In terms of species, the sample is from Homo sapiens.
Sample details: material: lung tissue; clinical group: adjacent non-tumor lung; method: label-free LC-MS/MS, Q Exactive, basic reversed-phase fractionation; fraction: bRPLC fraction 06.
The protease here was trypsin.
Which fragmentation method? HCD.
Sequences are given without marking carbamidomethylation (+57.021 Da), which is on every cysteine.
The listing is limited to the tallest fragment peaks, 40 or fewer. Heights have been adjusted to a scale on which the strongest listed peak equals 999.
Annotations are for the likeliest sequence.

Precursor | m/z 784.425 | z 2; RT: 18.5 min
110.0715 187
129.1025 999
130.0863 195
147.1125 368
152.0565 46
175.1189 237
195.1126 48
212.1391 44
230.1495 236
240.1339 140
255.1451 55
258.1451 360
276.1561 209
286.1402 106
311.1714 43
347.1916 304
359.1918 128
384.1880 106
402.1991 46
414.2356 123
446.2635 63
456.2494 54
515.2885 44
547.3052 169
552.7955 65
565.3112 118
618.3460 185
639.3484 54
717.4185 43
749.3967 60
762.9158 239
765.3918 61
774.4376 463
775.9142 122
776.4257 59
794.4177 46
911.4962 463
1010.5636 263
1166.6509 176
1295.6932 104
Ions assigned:
147.1125,y(1)
276.1561,y(2)
347.1916,y(3)
446.2635,y(4)
547.3052,y(5)
618.3460,y(6)
717.4185,y(7)
774.4376,y(8)
911.4962,y(9)
456.2494,y(9)²⁺
1010.5636,y(10)
1166.6509,y(12)
1295.6932,y(13)
402.1991,b(3)
794.4177,b(7)
129.1025,y(1)-H2O
130.0863,y(1)-NH3
258.1451,y(2)-H2O
255.1451,b(2)-H2O
384.1880,b(3)-H2O
639.3484,b(6)-H2O
552.7955,b(11)-H2O²⁺
775.9142,precursor-NH3²⁺
286.1402,internal EGV
414.2356,internal KEGV
110.0715,immonium H
Peptide matches: {"[Carbamyl]-TKEGVVHGVATVAEK": "confident, 99%"}
PTMs: carbamylation on the N-terminus | Chemical formula: C67H114N20O23 | Calculated monoisotopic mass: 1566.8366 Da | Intensity explained: 78% | Cleavages seen: 12 of 14 | Stretches of unproven order: T1-K2, G4-V5